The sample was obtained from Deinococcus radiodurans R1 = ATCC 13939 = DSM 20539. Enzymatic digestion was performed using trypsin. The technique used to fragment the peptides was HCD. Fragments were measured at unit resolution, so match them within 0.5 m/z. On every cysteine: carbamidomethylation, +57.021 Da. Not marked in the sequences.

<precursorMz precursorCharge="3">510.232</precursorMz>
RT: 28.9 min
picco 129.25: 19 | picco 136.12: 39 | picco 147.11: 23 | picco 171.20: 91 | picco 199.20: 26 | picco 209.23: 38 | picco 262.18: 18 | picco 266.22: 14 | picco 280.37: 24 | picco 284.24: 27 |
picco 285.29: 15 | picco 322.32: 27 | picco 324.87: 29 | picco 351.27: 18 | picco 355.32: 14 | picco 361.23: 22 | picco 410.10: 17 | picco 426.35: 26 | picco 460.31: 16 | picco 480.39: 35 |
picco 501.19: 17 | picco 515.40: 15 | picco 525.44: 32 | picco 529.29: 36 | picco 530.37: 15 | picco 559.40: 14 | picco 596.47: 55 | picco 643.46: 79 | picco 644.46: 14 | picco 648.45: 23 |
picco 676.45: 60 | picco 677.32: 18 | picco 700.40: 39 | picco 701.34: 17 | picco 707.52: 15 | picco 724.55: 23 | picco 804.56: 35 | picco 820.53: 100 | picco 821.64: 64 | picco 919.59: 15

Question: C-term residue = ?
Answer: K, that is, lysine.

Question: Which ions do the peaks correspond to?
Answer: 643.46 y(5), 700.40 b(7), 136.12 imm Y, 209.23 b(2), 480.39 b(5), 525.44 y(9)^2, 284.24 y(2), 322.32 b(6)^2 or y(5)^2, 280.37 b(3), 147.11 y(1), 129.25 y(1)-H2O, 262.18 b(3)-H2O, 351.27 b(4), 701.34 b(7)+i, 644.46 y(5)+i, 266.22 y(2)-H2O

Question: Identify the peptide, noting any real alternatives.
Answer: AHAAEYGADPDFHK [confident, 99%]

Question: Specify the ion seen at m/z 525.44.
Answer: What appears at m/z 525.44 is y(9)^2, namely the last 9 residues (YGADPDFHK), charge 2+.